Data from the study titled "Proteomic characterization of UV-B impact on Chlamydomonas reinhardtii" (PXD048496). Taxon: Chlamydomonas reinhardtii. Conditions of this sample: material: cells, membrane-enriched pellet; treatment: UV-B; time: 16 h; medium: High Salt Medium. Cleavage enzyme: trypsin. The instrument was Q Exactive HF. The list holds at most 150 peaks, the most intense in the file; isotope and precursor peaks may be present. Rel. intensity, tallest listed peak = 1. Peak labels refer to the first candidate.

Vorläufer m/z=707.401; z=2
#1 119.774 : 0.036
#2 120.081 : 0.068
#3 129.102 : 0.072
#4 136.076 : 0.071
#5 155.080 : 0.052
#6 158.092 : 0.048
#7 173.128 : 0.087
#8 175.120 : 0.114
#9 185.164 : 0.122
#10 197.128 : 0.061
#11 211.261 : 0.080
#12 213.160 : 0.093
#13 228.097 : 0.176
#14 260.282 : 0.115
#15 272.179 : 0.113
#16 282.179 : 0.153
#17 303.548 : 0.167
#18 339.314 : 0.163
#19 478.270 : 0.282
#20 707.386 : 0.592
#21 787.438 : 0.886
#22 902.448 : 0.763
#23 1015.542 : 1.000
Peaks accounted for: 158.092 -> y1-NH3; 175.120 -> y1; 185.164 -> a2; 213.160 -> b2; 282.179 -> b3-H2O; 787.438 -> y7; 902.448 -> y8; 1015.542 -> y9
Proposed peptide: VLSVLDEALEGIR 90%
Theoretical neutral mass: 1412.7875 Da; Cleavages seen: 5 of 12; Stretches of unproven order: V1-L2, S3-V4, E7-I12